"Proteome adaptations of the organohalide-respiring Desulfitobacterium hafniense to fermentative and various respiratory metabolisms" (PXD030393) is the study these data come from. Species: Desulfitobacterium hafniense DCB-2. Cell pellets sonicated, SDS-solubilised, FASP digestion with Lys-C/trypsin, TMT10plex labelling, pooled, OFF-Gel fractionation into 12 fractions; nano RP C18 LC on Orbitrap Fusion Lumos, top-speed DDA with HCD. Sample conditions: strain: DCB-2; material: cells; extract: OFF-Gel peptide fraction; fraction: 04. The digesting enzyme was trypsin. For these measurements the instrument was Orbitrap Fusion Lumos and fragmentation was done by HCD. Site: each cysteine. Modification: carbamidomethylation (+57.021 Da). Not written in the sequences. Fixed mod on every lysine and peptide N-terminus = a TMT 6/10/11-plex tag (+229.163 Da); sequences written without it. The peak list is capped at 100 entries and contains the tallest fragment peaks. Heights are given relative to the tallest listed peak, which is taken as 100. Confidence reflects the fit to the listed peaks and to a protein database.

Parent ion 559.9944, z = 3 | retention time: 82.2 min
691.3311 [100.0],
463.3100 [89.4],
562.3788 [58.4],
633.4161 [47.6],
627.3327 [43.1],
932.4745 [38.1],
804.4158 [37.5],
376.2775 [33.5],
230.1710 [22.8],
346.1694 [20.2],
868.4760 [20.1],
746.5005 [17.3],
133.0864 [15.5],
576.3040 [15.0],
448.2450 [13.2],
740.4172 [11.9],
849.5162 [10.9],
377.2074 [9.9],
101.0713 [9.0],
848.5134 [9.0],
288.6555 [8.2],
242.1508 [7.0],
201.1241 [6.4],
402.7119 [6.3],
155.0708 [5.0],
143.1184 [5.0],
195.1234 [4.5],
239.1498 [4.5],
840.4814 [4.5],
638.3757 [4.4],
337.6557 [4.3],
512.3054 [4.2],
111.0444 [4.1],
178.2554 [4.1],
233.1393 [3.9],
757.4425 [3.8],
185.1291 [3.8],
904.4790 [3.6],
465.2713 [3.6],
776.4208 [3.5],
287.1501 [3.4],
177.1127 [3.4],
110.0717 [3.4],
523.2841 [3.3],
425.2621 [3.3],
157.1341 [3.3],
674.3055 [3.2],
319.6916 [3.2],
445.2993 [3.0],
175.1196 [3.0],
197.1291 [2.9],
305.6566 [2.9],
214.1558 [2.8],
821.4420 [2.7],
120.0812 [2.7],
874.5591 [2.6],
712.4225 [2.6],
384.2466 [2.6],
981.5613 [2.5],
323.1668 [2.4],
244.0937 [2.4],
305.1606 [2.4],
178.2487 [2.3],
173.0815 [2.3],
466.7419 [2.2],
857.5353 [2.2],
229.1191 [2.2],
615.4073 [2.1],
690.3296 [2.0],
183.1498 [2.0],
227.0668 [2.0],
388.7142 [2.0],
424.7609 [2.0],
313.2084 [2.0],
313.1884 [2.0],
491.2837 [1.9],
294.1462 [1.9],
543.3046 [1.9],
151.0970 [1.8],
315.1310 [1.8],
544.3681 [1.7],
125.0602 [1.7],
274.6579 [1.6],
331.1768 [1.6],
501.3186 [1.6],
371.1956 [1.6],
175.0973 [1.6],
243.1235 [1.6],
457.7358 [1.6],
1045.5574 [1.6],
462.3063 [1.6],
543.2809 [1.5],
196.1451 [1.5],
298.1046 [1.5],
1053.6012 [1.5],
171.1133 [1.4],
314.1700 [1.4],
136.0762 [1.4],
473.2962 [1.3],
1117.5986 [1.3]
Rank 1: M[Oxidation]AQDLQLAVSK, probability 99%
Elemental formula: C67[13C]8H130N16[15N]2O22S; Precursor mass error: +4.6 ppm; Explained intensity: 75%; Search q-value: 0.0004; Protein match: Methyl-accepting chemotaxis sensory transducer (Dhaf_1610, B8FPD3); Taxon: Desulfitobacterium hafniense; Residues the ladder does not order: none
Fragment assignments: 691.3311 [b4], 463.3100 [y2], 562.3788 [y3], 633.4161 [y4], 627.3327 [b4-CH4SO], 932.4745 [b6], 804.4158 [b5], 376.2775 [y1], 230.1710 [tag ion], 868.4760 [b6-CH4SO], 746.5005 [y5], 576.3040 [b3], 448.2450 [b2], 740.4172 [b5-CH4SO], 377.2074 [b1], 101.0713 [immonium Q], 242.1508 [int LQ], 201.1241 [int DL-CO], 143.1184 [int AV-CO], 512.3054 [b3-CH4SO], 185.1291 [int LA], 904.4790 [a6], 776.4208 [a5], 157.1341 [int LA-CO], 674.3055 [b4-NH3], 445.2993 [y2-H2O], 214.1558 [int LQ-CO], 874.5591 [y6], 384.2466 [b2-CH4SO], 981.5613 [b7-CH4SO], 244.0937 [int QD], 857.5353 [y6-NH3], 229.1191 [int DL], 615.4073 [y4-H2O], 313.1884 [int QLA], 315.1310 [int AQD], 544.3681 [y3-H2O], 1045.5574 [b7], 171.1133 [int AV]